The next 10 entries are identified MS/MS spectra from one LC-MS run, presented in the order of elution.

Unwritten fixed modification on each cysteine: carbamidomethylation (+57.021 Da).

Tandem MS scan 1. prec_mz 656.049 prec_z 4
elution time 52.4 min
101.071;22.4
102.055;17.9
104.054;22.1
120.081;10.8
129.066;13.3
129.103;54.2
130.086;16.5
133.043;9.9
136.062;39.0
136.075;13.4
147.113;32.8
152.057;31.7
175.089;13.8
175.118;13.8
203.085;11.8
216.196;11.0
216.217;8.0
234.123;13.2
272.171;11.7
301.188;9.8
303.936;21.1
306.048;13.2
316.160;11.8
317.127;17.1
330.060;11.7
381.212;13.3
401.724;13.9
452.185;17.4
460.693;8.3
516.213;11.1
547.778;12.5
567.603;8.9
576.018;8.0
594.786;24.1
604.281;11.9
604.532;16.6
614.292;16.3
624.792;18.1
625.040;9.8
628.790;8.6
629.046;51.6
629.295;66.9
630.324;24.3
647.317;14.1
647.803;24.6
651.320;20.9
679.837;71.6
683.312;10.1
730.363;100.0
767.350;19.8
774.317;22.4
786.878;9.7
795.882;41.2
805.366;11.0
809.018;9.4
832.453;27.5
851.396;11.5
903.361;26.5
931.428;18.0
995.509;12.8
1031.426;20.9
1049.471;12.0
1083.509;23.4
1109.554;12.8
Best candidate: GAVRDDCEQMTGLCSCRPGVAGPK [90%]
PTMs: only the fixed ones
Marked peaks:
- 730.363: y14^2
- 679.837: y13^2
- 129.103: y1-18
- 795.882: y15^2
- 147.113: y1
- 903.361: b8
- 594.786: y11^2
- 774.317: b7
- 101.071: a2
- 104.054: Imm-M
- 1031.426: b9
- 651.320: y12^2
- 102.055: Imm-E
- 452.185: b8^2
- 130.086: y1-17
- 614.292: b6
- 129.066: b2
- 851.396: y16-17^2
- 516.213: b9^2
- 133.043: Imm-C(cam)
- 301.188: y3
- 786.878: y15-18^2

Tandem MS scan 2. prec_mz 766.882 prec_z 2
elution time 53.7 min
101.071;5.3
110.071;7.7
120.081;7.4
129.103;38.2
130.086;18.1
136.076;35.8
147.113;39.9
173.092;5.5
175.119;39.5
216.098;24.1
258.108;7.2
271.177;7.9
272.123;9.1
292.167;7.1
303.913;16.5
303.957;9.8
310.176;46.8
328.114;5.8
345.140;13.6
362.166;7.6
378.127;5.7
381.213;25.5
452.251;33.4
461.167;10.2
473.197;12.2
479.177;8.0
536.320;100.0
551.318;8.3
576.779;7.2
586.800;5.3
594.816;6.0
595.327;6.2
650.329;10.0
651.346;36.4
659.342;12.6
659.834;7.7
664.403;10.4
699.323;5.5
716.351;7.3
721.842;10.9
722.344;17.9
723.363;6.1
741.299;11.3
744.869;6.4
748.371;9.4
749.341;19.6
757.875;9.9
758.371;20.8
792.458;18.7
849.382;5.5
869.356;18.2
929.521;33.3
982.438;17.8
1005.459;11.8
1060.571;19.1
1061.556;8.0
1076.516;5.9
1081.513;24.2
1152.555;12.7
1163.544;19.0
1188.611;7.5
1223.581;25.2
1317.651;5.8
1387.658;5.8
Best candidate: TNEQMHQLVAAYK [99%]
PTMs: none
Marked peaks:
- 310.176: y2
- 147.113: y1
- 129.103: y1-18
- 136.076: Imm-Y
- 452.251: y4
- 929.521: y8
- 381.213: y3
- 1223.581: b11
- 1081.513: b9
- 216.098: b2
- 758.371: parent-17^2
- 1060.571: y9
- 792.458: y7
- 869.356: b7
- 130.086: y1-17
- 982.438: b8
- 345.140: b3
- 1152.555: b10
- 659.342: y11^2
- 473.197: b4
- 741.299: b6
- 664.403: y6
- 650.329: y11-18^2
- 757.875: parent-18^2
- 551.318: y5
- 110.071: Imm-H
- 1188.611: y10
- 716.351: y12^2
- 258.108: int(EQ)
- 576.779: b10^2
- 292.167: y2-18
- 594.816: y10^2
- 1317.651: y11
- 328.114: b3-17
- 101.071: Imm-Q

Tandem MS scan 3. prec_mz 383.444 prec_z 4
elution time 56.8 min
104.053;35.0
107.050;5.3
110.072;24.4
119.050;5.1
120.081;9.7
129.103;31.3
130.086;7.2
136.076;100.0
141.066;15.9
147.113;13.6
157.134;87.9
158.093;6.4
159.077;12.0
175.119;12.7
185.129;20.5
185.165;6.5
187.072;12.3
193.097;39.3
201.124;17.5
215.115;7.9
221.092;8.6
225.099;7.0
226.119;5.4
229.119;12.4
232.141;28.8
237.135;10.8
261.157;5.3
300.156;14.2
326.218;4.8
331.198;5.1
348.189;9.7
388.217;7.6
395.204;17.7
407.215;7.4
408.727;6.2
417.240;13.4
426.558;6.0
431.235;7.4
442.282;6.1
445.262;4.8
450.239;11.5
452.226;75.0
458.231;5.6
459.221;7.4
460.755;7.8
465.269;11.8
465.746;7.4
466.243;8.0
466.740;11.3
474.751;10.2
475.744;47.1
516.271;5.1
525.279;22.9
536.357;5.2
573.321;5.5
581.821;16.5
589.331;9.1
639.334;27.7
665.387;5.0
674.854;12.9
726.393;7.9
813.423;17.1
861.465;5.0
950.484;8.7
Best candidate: KIHVYGYSMGYGR [99%]
PTMs: none
Marked peaks:
- 136.076: Imm-Y
- 452.226: y4
- 104.053: Imm-M
- 232.141: y2
- 110.072: Imm-H
- 395.204: y3
- 175.119: y1
- 474.751: b8^2
- 466.243: b8-17^2
- 215.115: y2-17
- 431.235: b7^2
- 465.746: b8-18^2
- 158.093: y1-17
- 861.465: b7
Another precursor seems to contribute: ALADLVHSHIQSNK, 4+, precursor 383.96. Ions: y1 147.113, b2 185.129, y2 261.157, y3 348.189, y5 589.331, y6 726.393, y7 813.423, y8 950.484

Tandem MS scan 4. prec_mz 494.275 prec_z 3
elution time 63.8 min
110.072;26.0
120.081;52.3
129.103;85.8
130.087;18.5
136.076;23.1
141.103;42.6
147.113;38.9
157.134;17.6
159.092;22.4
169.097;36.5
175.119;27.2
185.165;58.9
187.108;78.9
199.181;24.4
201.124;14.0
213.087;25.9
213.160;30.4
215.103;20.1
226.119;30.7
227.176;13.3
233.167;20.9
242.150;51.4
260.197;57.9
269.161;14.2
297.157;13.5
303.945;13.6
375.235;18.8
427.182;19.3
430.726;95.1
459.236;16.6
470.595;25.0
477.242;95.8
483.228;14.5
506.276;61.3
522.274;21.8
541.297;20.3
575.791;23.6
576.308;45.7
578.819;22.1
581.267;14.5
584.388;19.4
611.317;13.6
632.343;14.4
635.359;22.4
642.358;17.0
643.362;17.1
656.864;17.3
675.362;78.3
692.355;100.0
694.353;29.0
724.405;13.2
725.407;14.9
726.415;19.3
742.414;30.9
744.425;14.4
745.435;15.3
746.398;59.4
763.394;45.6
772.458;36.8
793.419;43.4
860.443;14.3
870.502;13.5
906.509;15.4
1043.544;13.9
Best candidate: APDVDIKGPNVDIK [90%]
PTMs: none
Marked peaks:
- 129.103: y1-18
- 260.197: y2
- 141.103: a2
- 147.113: y1
- 169.097: b2
- 742.414: y7
- 470.595: y13^3
- 541.297: y10-17^2
- 130.087: y1-17
- 656.864: y12^2
- 611.317: b12^2
- 870.502: y8
- 724.405: y7-18
Another precursor seems to contribute: AGPAWMVTR, 2+, precursor 494.76. Ions: y1 175.119, b3 226.119, b4 297.157, y3 375.235, y4 506.276, y5 692.355, y6 763.394, y7 860.443

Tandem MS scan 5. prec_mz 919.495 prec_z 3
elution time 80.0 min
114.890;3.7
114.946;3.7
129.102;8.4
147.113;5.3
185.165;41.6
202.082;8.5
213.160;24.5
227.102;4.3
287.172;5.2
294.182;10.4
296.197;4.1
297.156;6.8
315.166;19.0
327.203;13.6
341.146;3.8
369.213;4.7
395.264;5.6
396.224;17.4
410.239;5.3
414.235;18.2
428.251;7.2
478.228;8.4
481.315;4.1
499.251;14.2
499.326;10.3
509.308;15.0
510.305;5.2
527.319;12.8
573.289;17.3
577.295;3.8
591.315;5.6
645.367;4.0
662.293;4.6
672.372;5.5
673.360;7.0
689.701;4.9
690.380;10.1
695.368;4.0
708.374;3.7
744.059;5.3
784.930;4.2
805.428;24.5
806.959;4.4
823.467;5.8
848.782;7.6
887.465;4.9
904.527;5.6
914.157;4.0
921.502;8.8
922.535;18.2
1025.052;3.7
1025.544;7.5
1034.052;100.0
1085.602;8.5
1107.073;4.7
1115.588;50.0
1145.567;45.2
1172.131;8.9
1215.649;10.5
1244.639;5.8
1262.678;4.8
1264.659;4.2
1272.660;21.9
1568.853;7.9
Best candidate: LVNSLYPEGSKPVKVPENPPSMVFK [99%]
PTMs: none
Marked peaks:
- 1034.052: y19^2
- 1115.588: y20^2
- 1145.567: y10
- 185.165: a2
- 213.160: b2
- 805.428: y7
- 1272.660: y23^2
- 315.166: int(NSL)
- 414.235: b4
- 396.224: b4-18
- 573.289: y10^2
- 509.308: b5-18
- 499.251: int(PEGSK)
- 327.203: b3
- 527.319: b5
- 1215.649: y22^2
- 294.182: y2
- 499.326: a5
- 690.380: b6
- 1172.131: y21^2
- 202.082: int(NS)
- 129.102: y1-18
- 478.228: int(NSLY)
- 1568.853: y14
- 848.782: y23^3
- 1025.544: y19-17^2
- 673.360: b6-17
- 297.156: y5-18^2
- 1244.639: y11
- 672.372: b6-18
- 147.113: y1
- 1107.073: y20-17^2
- 227.102: int(PE)
- 784.930: y14^2
- 341.146: int(PEN)
- 708.374: y6
- 1025.052: b19^2

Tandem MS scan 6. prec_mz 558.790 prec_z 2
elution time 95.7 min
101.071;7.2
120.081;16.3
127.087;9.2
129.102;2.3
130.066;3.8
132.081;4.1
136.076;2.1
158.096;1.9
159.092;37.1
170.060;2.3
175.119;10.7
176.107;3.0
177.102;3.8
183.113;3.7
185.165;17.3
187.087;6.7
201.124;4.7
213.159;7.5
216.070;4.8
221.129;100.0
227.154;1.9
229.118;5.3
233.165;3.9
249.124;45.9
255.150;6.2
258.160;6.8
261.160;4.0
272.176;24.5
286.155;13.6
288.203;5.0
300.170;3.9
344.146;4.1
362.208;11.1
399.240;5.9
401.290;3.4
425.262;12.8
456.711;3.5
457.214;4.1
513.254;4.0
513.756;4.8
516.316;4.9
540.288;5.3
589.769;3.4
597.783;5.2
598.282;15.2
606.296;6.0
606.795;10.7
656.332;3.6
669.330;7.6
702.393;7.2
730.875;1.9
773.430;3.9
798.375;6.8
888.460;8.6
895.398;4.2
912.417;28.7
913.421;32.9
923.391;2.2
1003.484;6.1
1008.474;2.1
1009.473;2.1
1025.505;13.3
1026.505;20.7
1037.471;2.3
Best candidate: LDDAWDLLR [99%]
PTMs: none
Marked peaks:
- 159.092: Imm-W
- 175.119: y1
- 888.460: y7
- 702.393: y5
- 1003.484: y8
- 229.118: b2
- 288.203: y2
- 516.316: y4
- 201.124: a2
- 344.146: b3
- 773.430: y6
- 401.290: y3
Another precursor seems to contribute: TFLVWINEEDHLR, 3+, precursor 557.95. Ions: b2 249.124, b3 362.208, y3 425.262, y4 540.288, y5 669.330, y6 798.375, y7 912.417, y8 1025.505

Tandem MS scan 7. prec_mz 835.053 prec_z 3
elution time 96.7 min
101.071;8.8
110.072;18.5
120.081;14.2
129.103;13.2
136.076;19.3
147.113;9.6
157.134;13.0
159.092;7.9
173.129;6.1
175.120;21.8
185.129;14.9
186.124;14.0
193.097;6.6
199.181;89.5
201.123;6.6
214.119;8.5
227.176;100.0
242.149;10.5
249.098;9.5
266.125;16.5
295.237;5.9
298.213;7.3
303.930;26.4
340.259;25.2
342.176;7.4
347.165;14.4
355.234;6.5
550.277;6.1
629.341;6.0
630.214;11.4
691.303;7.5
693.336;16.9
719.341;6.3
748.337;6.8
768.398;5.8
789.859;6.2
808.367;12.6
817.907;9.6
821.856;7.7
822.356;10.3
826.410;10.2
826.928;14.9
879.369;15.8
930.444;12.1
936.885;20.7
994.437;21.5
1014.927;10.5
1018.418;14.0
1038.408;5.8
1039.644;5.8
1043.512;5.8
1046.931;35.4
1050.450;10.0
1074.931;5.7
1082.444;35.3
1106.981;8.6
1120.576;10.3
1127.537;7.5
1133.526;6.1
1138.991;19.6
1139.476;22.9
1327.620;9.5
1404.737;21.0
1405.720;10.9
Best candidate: LLLAGYDDFNCNIWDAM[+15.9949]KGDR [99%]
PTMs: oxidation on M17
Marked peaks:
- 227.176: b2
- 199.181: a2
- 1046.931: y17^2
- 1082.444: y18^2
- 340.259: b3
- 175.120: y1
- 994.437: y8
- 936.885: y15^2
- 1138.991: y19^2
- 136.076: Imm-Y
- 693.336: y6
- 879.369: y14^2
- 185.129: int(LA)
- 347.165: y3
- 120.081: Imm-F
- 1018.418: y16^2
- 186.124: int(KG)
- 157.134: int(LA-28)
- 808.367: y7
- 930.444: y8-64
- 1014.927: y17-64^2
- 242.149: int(LAG)
- 822.356: y13^2 isotope
- 1050.450: y18-64^2
- 159.092: Imm-W
- 821.856: y13^2
- 691.303: y11^2
- 298.213: int(LLA)
- 748.337: y12^2
- 355.234: int(LLAG)
- 789.859: y13-64^2
- 629.341: y6-64
- 1038.408: y17-17^2

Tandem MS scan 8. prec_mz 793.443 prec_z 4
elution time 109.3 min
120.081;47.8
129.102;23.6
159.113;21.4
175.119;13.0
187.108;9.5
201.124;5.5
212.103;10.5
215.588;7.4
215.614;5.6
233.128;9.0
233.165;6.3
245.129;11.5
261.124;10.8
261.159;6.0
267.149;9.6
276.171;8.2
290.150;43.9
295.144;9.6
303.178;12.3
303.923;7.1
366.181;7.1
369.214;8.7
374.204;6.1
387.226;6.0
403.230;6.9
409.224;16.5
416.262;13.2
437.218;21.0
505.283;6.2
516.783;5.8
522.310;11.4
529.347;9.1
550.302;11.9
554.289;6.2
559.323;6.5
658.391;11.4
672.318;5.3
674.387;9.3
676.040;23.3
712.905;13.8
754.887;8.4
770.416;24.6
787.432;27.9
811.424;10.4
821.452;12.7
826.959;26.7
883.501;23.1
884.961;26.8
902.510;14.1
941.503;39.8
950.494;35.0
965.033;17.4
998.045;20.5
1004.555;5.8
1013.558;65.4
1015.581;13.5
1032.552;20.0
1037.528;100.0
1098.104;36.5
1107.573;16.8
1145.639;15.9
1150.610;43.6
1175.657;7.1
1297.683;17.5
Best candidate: FKLGLDFPNLPYLIDGSHKITQSNAILR [90%]
PTMs: none
Marked peaks:
- 1013.558: y18^2
- 120.081: Imm-F
- 826.959: y15^2
- 770.416: y14^2
- 676.040: y18^3
- 883.501: y16^2
- 1032.552: b9
- 1297.683: y23-18^2
- 965.033: y17^2
- 1145.639: b10
- 902.510: y8
- 712.905: y13^2
- 175.119: y1
- 821.452: b7
- 674.387: b6
- 276.171: b2
- 1175.657: y21^2
- 516.783: b9^2
- 1004.555: y18-18^2
Another precursor seems to contribute: AAFFLSYEELLQR, 2+, precursor 793.92. Ions: b3 290.150, y2 303.178, y3 416.262, b4 437.218, y4 529.347, b5 550.302, y5 658.391, y6 787.432, y7 950.494, y8 1037.528, y9 1150.610

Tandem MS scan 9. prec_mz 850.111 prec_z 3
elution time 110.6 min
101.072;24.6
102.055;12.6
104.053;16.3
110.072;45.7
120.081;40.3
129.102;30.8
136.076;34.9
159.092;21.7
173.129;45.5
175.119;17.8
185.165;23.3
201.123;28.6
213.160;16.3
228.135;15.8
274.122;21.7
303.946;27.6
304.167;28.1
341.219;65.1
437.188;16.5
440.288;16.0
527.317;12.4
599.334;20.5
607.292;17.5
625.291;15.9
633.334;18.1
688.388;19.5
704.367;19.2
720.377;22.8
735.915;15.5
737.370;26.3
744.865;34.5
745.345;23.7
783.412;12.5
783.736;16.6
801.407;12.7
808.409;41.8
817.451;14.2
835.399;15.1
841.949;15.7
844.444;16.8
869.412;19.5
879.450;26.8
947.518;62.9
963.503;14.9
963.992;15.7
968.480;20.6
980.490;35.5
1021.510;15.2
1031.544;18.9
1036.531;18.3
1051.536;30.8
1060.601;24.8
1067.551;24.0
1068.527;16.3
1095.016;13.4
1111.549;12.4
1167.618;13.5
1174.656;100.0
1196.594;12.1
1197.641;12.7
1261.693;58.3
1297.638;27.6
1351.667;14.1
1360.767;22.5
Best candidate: TVESAHVQLAWEHISDLASSVLR [90%]
PTMs: none
Marked peaks:
- 341.219: int(VQL)
- 947.518: y9
- 110.072: Imm-H
- 173.129: a2
- 744.865: b13^2
- 201.123: b2
- 1060.601: y10
- 101.072: Imm-Q
- 159.092: Imm-W
- 599.334: y11^2
- 175.119: y1
- 625.291: b6
- 835.399: b8-17
- 1351.667: b12
- 801.407: b14^2
- 102.055: Imm-E
- 783.412: y14-18^2
Another precursor seems to contribute: LCYVALDFEQEMATAASSSSLEK, 3+, precursor 850.73. Ions: b2 274.122, b3 437.188, b5 607.292, b6 720.377, y7 737.370, y8 808.409, y10 980.490

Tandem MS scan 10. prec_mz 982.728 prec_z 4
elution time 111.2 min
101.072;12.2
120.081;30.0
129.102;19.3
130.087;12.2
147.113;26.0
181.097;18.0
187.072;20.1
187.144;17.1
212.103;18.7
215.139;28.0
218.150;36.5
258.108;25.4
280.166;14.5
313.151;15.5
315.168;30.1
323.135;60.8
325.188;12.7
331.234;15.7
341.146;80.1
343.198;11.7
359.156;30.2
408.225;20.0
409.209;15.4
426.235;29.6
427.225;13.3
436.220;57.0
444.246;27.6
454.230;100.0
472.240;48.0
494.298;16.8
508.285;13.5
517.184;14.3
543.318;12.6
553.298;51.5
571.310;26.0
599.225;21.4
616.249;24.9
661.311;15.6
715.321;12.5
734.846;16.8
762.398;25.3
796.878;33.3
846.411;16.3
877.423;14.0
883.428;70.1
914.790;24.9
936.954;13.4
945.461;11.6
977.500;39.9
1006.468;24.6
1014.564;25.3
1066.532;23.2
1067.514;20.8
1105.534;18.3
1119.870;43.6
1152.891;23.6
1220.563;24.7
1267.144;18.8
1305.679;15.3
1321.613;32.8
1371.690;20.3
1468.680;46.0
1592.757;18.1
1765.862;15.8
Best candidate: EGATLVCGGNQVPRPGFFFQPTVFTDVEDHMYIAK [99%]
PTMs: only the fixed ones
Marked peaks:
- 454.230: b5-18
- 341.146: b4-18
- 883.428: y15^2
- 553.298: b6-18
- 472.240: b5
- 1468.680: y12
- 1119.870: y29^3
- 218.150: y2
- 1321.613: y11
- 359.156: b4
- 120.081: Imm-F
- 426.235: int(QPTV)
- 215.139: int(TL)
- 444.246: a5
- 147.113: y1
- 571.310: b6
- 258.108: b3
- 762.398: y6
- 914.790: y23^3
- 1220.563: y10
- 1006.468: y8
- 1152.891: y30^3
- 1066.532: y28^3
- 187.072: b2
- 129.102: y1-18
- 1105.534: y9
- 187.144: int(TL-28)
- 734.846: y12^2
- 494.298: y4
- 1765.862: y15
- 331.234: y3
- 661.311: y11^2
- 877.423: y7
- 325.188: int(QVP)
- 543.318: a6
- 101.072: Imm-Q
- 130.087: y1-17
- 343.198: int(GATL)

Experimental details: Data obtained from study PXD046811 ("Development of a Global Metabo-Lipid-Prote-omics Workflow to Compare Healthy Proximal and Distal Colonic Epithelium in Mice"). The sample material stems from Mus musculus. Proximal and distal colonic epithelium of healthy wild-type mice were compared using a combined metabolomics, lipidomics and proteomics workflow. Each colon region was sampled from four mice in three biopsies each. The proteomics data are label-free. The sample: genotype: wild type; health: healthy. Cleavage enzyme: trypsin. Peptides were fragmented with HCD and the spectra were recorded on Q Exactive HF-X.